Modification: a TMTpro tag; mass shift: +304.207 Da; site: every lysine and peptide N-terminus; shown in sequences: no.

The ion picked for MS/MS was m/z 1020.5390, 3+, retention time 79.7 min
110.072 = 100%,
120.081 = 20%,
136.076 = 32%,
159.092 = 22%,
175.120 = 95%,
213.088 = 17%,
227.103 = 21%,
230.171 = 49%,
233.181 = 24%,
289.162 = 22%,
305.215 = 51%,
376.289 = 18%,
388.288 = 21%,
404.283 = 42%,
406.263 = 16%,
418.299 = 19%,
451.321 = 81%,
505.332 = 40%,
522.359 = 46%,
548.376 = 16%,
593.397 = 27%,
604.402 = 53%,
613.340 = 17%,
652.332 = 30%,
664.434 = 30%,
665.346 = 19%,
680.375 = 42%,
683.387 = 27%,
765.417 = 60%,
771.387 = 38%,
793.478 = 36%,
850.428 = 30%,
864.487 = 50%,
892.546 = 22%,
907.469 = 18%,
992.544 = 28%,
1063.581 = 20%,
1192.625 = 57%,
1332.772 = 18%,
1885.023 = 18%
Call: SMELVQAEHPDWPETLVEAAAK, 99%
Calculated mass: 3058.5931 Da; Precursor error: +0.7 ppm; Explained intensity: 58%; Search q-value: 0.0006; Protein match: Hyaluronidase-1 (Hyal1, Q91ZJ9); Residues: 179-200; Taxon: Mus musculus; Order taken from the database: S1-E3, P10-D11, P13-L16
Matched peaks: {"imm H": 110.072, "y1": 451.321, "b4": 765.417, "b8": 1192.625, "whole tag": 305.215, "b5": 864.487, "y2": 522.359, "y2-NH3": 505.332, "b11++": 771.387, "y5": 793.478, "b3": 652.332, "y4": 664.434, "b6": 992.544, "y3": 593.397, "imm W": 159.092, "y6": 892.546, "internal-PE": 227.103, "b7": 1063.581, "b9++": 665.346, "y10": 1332.772, "internal-PD": 213.088}

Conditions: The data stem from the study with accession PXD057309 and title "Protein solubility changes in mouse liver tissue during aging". The sample was prepared from Mus musculus. The protein sample was treated with trypsin for digestion. Fragmentation by HCD; spectra measured on Orbitrap Exploris 480.